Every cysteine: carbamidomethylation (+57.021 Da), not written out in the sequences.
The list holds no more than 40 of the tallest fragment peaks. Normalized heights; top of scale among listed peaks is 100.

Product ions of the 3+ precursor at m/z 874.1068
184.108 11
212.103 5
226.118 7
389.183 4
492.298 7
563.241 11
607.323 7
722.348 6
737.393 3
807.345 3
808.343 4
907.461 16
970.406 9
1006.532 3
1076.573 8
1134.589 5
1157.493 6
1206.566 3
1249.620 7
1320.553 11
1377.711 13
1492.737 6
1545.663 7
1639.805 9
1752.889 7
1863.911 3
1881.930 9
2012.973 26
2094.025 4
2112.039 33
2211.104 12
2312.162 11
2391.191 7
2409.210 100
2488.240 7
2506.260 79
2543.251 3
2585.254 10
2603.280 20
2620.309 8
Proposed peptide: NPPTVVMELFDKDQVGKDDFLGR 0.99
Modified residues: none
Molecular formula: C116H182N30O37S
Calculated monoisotopic mass: 2619.3003 Da
Precursor error: -0.7 ppm
Intensity explained: 77%
Backbone bonds with an ion: 17 of 22
Source protein: C2 domain-containing protein (NEMVEDRAFT_v1g98802, A7RZG6)
Species: Nematostella vectensis
Residues whose order the peaks leave open: G16-K17, D19-R23
Fragment annotation:
2409.210,y21
2506.260,y22
2112.039,y18
2012.973,y17
907.461,y8
1377.711,y12
2211.104,y19
2312.162,y20
184.108,a2
1639.805,y14
1881.930,y16
2620.309,p
1249.620,y11
607.323,y5
1752.889,y15
2391.191,y21-H2O
2488.240,y22-H2O
1492.737,y13
722.348,y6
212.103,b2
1134.589,y10
2094.025,y18-H2O
1006.532,y9
1863.911,y16-H2O

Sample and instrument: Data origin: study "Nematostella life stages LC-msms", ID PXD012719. Species of origin: Nematostella vectensis. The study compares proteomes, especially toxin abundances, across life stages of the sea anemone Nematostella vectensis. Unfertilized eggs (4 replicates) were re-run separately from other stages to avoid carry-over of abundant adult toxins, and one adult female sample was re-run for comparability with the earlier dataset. Cleavage enzyme: trypsin. Measurements were performed with Q Exactive as the instrument. Note that fragments of known charge are reported as if singly charged.